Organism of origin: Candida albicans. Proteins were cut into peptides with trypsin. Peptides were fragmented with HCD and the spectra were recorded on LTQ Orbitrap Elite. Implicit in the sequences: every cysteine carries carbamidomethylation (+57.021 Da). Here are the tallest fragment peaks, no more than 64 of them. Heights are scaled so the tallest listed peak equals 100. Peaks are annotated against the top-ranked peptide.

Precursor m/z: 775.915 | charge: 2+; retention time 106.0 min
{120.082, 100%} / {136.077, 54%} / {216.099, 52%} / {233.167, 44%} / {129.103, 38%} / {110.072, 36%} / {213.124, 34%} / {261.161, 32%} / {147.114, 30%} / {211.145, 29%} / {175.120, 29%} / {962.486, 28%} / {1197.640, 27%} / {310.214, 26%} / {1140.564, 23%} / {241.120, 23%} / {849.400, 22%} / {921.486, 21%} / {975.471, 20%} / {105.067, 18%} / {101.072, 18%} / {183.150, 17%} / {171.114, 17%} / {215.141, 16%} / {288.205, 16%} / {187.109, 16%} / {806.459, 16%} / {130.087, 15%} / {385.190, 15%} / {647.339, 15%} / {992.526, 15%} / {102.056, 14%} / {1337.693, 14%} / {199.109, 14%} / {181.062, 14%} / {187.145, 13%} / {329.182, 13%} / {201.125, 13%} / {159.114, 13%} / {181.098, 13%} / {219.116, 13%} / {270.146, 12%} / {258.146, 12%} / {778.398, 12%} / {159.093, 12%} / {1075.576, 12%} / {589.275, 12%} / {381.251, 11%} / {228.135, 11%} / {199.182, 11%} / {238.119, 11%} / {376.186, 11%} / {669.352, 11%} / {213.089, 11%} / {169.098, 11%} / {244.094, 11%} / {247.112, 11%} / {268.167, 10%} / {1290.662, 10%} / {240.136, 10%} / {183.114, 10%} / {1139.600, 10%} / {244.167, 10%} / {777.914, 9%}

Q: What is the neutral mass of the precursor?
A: 1549.815 Da; that is (m/z − 1.00728) times 2.

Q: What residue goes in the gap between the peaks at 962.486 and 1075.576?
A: With a residue mass of 113.084, leucine or isoleucine (L/I) matches the gap of 113.090.

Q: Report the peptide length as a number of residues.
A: Residues: 14.

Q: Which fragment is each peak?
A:
| m/z | ion |
|---|---|
| 101.072 | immonium Q |
| 120.082 | immonium F |
| 129.103 | y_1-H2O |
| 130.087 | y_1-NH3 |
| 147.114 | y_1 |
| 233.167 | a_2 |
| 261.161 | b_2 |
| 329.182 | int LSQ |
| 376.186 | y_3 |
| 647.339 | y_6 |
| 849.400 | y_8 |
| 962.486 | y_9 |
| 1075.576 | y_10 |
| 1290.662 | y_12 |

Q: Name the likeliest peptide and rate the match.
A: FLSQILSDGTLNDK - fairly confident, 90%

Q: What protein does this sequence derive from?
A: RNA-binding ribosome biosynthesis protein (MAK21, Q5ANI8), residues 282 to 295.

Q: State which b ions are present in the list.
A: b2.

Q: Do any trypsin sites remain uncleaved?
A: Missed sites: 0.